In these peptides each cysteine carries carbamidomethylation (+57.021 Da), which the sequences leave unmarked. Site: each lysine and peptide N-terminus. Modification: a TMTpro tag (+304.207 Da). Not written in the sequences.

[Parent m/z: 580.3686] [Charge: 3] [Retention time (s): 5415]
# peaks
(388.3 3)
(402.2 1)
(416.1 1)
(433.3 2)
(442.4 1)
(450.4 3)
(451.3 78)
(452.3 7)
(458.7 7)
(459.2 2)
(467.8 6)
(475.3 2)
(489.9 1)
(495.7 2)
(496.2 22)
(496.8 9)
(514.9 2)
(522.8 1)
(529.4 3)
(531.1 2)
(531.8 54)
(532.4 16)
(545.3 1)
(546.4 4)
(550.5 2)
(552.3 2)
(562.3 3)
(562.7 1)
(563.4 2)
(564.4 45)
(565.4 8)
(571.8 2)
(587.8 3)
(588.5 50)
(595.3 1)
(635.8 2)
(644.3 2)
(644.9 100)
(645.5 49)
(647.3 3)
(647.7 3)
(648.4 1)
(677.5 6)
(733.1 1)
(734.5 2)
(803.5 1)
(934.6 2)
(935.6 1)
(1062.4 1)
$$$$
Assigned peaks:
  451.3 y1
  452.3 y1 13C
  467.8 b7 2+
  496.2 b8 2+
  531.8 b9 2+
  546.4 y2-H2O
  564.4 y2
  565.4 y2 13C
  588.5 b10 2+
  644.9 b11 2+
  647.3 b4
  677.5 y3
  934.6 b7
  935.6 b7 13C
Proposed peptide: GLTASSLGALLK
ID confidence: secure
PTMs: only the fixed ones
Molecular formula: C66[13C]14H141N15[15N]4O22
Error: -0.6 ppm
Backbone bonds with an ion: 6 of 11
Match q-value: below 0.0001

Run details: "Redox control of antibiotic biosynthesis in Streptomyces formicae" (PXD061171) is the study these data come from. Organism(s): Streptomyces formicae. Recorded for this sample: material: whole-cell biomass; medium: SFM agar; time: 5 days growth. The peptides result from digestion with trypsin. For these measurements the instrument was Orbitrap Eclipse and fragmentation was done by CID. Fragments were measured at unit resolution, so match them within 0.5 m/z.